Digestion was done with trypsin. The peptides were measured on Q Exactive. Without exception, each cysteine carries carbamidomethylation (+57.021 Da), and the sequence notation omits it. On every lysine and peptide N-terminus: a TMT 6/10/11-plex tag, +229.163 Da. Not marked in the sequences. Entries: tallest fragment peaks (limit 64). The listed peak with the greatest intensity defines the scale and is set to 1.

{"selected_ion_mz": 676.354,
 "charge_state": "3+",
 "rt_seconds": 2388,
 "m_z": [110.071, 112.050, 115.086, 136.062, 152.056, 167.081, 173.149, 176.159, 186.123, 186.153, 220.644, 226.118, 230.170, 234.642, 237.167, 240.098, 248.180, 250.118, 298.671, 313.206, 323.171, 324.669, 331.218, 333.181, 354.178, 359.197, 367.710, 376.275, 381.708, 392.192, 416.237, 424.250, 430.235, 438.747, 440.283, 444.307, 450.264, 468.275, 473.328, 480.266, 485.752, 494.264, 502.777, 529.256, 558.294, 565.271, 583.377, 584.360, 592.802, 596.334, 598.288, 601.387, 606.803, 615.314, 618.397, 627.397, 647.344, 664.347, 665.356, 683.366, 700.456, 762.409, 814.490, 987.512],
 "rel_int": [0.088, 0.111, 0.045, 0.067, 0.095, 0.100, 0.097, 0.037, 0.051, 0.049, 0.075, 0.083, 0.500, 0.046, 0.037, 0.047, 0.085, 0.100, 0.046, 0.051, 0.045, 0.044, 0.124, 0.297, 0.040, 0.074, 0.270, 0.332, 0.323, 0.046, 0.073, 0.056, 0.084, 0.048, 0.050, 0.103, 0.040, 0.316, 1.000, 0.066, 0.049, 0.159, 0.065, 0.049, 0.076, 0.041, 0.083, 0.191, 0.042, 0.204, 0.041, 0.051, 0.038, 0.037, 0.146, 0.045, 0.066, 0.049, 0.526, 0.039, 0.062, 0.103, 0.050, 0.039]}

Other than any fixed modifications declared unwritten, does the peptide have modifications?
Yes. The peptide carries the following: phosphorylation on S4.

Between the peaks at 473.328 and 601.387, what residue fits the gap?
Gap: 128.059 | Match: glutamine (Q) | Residue mass: 128.059

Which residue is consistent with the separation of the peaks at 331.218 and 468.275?
Gap: 137.057 | Match: histidine (H) | Residue mass: 137.059

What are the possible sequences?
- THQS(+79.97)PPQQNVQPK (very high)

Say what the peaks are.
* 376.275 = y1
* 473.328 = y2
* 237.167 = y2^2
* 601.387 = y3
* 700.456 = y4
* 814.490 = y5
* 331.218 = b1
* 468.275 = b2
* 234.642 = b2^2
* 596.334 = b3
* 298.671 = b3^2
* 583.377 = y3-H2O
* 584.360 = y3-NH3
* 450.264 = b2-H2O
* 665.356 = b4-H3PO4
* 333.181 = b4-H3PO4^2
* 762.409 = b5-H3PO4
* 381.708 = b5-H3PO4^2
* 430.235 = b6-H3PO4^2
* 987.512 = b7-H3PO4
* 494.264 = b7-H3PO4^2
* 558.294 = b8-H3PO4^2
* 615.314 = b9-H3PO4^2
* 440.283 = a2
* 226.118 = internal PQ
* 323.171 = internal PPQ
* 354.178 = internal PQQ
* 565.271 = internal PPQQN
* 110.071 = immonium H
* 230.170 = whole tag

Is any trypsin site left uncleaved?
No missed sites.

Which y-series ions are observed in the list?
y1, y2, y3, y4 and y5.